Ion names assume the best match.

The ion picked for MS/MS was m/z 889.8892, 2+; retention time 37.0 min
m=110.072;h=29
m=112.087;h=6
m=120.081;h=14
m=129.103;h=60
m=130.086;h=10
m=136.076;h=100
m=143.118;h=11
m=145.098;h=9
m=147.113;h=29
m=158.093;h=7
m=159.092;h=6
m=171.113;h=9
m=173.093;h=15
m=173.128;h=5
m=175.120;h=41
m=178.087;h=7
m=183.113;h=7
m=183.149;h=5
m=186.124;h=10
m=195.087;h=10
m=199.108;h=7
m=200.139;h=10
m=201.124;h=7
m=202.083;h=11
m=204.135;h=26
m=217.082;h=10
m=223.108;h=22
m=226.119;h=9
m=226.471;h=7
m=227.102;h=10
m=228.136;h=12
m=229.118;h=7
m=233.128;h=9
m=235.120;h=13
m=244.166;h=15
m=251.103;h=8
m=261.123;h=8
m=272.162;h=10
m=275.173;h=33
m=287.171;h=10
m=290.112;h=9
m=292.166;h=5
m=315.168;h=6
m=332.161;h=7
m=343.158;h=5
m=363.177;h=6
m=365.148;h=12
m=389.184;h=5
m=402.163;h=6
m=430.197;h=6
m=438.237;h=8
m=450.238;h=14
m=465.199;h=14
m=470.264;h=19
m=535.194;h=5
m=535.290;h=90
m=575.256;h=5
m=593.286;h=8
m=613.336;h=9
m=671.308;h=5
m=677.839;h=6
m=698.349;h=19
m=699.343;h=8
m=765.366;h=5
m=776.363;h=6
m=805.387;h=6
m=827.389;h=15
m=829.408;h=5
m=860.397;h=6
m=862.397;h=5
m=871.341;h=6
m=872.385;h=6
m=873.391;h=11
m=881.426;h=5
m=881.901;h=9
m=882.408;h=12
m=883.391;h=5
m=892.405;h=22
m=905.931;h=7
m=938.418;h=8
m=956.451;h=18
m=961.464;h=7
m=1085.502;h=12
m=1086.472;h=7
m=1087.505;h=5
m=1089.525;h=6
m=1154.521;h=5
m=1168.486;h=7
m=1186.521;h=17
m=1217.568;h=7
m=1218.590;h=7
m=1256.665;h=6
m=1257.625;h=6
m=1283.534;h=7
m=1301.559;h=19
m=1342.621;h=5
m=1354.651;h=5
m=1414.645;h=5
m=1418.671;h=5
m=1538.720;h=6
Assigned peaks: 147.113 [y(1)] | 204.135 [y(2)] | 275.173 [y(3)] | 438.237 [y(4)] | 535.290 [y(5)] | 698.349 [y(6)] | 827.389 [y(7)] | 1186.521 [y(10)] | 1301.559 [y(11)] | 1414.645 [y(12)] | 251.103 [b(2)] | 365.148 [b(4)] | 129.103 [y(1)-H2O] | 130.086 [y(1)-NH3] | 186.124 [y(2)-H2O] | 290.112 [b(3)-H2O] | 223.108 [a(2)] | 202.083 [SGG internal] | 228.136 [GGL internal] | 315.168 [SGGL internal] | 332.161 [PYA internal] | 389.184 [PYAG internal] | 136.076 [imm. Y]
Rank 1: YSGGLDTEEEYPYAGK, 0.99
Modified residues: none | Molecular formula: C79H111N17O30 | Calculated monoisotopic mass: 1777.7683 Da | Matched intensity: 44% | Bonds covered: 11 of 15 | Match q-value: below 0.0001 | Neutral mass: 1777.764 Da | Residues the ladder does not order: Y1-S2, T7-E9

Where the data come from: Enzyme used for proteolysis: trypsin. The fragmentation method was HCD.